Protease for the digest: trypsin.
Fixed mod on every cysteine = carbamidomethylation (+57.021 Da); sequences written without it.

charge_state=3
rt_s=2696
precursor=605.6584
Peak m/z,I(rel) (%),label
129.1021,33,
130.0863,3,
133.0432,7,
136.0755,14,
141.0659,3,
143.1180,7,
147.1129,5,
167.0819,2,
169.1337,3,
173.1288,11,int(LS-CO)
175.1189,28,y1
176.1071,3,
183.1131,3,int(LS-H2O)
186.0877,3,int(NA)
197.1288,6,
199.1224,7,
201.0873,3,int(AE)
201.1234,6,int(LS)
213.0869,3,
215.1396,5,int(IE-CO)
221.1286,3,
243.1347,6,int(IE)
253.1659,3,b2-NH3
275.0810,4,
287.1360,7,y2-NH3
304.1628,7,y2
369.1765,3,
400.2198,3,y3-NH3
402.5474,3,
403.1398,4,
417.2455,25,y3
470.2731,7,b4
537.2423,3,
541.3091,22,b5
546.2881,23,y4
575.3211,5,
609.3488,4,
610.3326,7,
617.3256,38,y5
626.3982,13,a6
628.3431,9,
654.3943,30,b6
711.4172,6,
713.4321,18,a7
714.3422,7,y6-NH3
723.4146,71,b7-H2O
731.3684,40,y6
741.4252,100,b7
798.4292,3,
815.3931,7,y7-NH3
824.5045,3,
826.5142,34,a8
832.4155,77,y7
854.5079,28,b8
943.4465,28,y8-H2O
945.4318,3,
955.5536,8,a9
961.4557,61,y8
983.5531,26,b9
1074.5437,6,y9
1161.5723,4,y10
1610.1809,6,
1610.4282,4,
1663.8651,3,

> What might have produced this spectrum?
- LRAEALSIETNAELER - 99%